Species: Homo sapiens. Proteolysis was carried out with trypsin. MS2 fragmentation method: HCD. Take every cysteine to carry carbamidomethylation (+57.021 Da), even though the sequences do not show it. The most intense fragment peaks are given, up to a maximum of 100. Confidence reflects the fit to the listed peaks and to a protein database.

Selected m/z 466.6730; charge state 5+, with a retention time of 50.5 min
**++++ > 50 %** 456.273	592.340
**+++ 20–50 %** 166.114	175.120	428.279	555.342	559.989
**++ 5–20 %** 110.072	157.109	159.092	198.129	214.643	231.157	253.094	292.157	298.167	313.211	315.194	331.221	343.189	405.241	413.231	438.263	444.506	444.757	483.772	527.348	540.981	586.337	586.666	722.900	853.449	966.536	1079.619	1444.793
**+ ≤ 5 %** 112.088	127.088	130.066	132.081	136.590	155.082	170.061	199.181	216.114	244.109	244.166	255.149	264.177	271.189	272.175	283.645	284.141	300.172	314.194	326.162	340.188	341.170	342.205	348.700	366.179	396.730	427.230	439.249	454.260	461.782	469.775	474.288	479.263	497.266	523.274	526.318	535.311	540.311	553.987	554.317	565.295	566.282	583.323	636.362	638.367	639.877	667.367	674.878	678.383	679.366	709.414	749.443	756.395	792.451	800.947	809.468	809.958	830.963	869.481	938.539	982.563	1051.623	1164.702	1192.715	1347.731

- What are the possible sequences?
  RWLVPGWRLGWILIHDRR (high, 99%)

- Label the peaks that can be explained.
  Imm-H (110.072); Imm-R-NH3 (112.088); internal-PG-CO (127.088); internal-PG (155.082); y(1)-H2O+ (157.109); Imm-W (159.092); y(2)++ (166.114); y(1)+ (175.120); internal-GW-CO (216.114); internal-GW (244.109); internal-HD (253.094); internal-WL-CO (272.175); y(4)-NH3++ (283.645); y(4)++ (292.157); internal-WL (300.172); y(2)-H2O+ (313.211); y(2)-NH3+ (314.194); a(2)+ (315.194); b(2)-NH3+ (326.162); y(2)+ (331.221); y(5)-NH3++ (340.188); b(2)+ (343.189); y(5)++ (348.700); internal-IHD (366.179); y(6)-NH3++ (396.730); y(6)++ (405.241); a(3)+ (428.279); b(3)-H2O+ (438.263); b(3)-NH3+ (439.249); b(3)+ (456.273); y(7)++ (461.782); internal-LIHD (479.263); internal-PGWR (497.266); a(4)+ (527.348); y(12)+++ (540.981); b(4)+ (555.342); y(13)+++ (559.989); y(4)-H2O+ (565.295); y(4)-NH3+ (566.282); y(14)+++ (592.340); y(10)++ (639.877); internal-PGWRLG (667.367); y(5)-H2O+ (678.383); y(5)-NH3+ (679.366); b(6)+ (709.414); y(6)-NH3+ (792.451); y(13)-NH3++ (830.963)

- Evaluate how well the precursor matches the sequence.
  Taking 466.6719 as the calculated m/z, the error equals +2.3 ppm.

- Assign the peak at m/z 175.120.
  Ion y(1)+ is the peak at m/z 175.120: the last residue (R), charge 1+.